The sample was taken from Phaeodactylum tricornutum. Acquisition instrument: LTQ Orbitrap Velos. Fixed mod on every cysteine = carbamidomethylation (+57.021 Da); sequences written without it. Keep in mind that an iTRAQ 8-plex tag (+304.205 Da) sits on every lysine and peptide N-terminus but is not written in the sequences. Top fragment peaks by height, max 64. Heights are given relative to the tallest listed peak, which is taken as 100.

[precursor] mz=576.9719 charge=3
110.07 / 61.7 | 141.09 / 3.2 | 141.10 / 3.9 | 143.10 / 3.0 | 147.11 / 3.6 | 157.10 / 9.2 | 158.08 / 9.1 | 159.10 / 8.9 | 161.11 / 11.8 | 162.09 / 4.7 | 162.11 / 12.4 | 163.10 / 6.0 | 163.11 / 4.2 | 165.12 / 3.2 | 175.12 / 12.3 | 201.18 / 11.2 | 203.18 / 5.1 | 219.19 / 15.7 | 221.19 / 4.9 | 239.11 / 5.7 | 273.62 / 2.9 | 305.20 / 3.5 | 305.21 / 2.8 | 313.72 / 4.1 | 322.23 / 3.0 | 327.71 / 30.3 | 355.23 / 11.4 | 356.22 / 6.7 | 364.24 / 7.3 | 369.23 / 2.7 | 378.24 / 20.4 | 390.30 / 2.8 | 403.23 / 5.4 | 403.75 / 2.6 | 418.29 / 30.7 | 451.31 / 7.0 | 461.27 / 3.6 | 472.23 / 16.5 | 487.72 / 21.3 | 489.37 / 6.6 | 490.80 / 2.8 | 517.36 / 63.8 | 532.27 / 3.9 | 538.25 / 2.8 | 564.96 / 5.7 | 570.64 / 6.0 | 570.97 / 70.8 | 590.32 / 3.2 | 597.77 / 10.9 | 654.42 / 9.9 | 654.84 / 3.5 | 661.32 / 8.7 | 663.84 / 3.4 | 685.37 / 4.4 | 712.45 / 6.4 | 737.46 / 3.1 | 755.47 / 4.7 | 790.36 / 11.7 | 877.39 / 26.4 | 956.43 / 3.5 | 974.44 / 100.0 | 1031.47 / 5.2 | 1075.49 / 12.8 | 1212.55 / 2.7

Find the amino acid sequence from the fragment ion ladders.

The neutral mass of the precursor (m/z 576.9719, 3+) is 1727.894 Da.

We read the y series from the C-terminus, starting from water plus a proton (19.018):
y1 175.12: +156.10 = R
y3 403.23: +228.11 = possibly D + L/I, or E + V, or M + P
y4 532.27: +129.04 = E
y5 661.32: +129.05 = E
y6 790.36: +129.04 = E
y7 877.39: +87.03 = S
y8 974.44: +97.05 = P
y9 1075.49: +101.05 = T
y10 1212.55: +137.06 = H
Difference between MH+ and the last y ion: 516.35 = possibly L/I + V, after taking off the terminal +304.21

b series, N-terminal residue first, counted from a proton (1.007):
b1 418.29: +417.28 = L/I with the terminal +304.21
b2 517.36: +99.07 = V
b3 654.42: +137.06 = H
b4 755.47: +101.05 = T

What the steps support is LVHTPSEEE[228.11]R; they leave the rest open. Leu and Ile weigh the same, so both are written L.

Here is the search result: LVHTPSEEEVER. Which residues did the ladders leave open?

- VE: calculated 228.111, observed 228.11
Peptide mass: 1727.900 Da (calculated).

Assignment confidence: confident, 99%
Peak assignments: 110.07: H immonium; 175.12: y1; 239.11: int. HT; 305.21: intact tag; 327.71: b3++; 369.23: b4-H2O++; 378.24: b4++; 390.30: a1; 403.23: y3; 418.29: b1; 461.27: b6-H2O++; 487.72: y8++; 489.37: a2; 517.36: b2; 532.27: y4; 538.25: y9++; 570.97: precursor-H2O+++; 590.32: b8-H2O++; 597.77: y10-H2O++; 654.42: b3; 654.84: b9-H2O++; 661.32: y5; 663.84: b9++; 737.46: b4-H2O; 755.47: b4; 790.36: y6; 877.39: y7; 956.43: y8-H2O; 974.44: y8; 1075.49: y9; 1212.55: y10